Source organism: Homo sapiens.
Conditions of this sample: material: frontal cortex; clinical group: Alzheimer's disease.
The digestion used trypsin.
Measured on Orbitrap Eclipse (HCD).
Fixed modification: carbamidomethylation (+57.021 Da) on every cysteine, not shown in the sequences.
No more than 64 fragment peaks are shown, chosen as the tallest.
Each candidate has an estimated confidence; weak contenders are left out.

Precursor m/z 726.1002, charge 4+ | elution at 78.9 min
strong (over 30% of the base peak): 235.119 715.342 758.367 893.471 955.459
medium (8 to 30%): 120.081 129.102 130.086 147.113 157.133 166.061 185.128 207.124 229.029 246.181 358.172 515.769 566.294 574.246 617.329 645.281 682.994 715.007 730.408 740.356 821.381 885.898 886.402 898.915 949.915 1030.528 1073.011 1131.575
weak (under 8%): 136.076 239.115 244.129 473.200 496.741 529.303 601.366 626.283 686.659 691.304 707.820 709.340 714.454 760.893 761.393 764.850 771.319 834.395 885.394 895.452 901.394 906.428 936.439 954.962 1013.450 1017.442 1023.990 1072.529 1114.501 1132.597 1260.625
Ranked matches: unassigned
Measured neutral mass: 2900.372 Da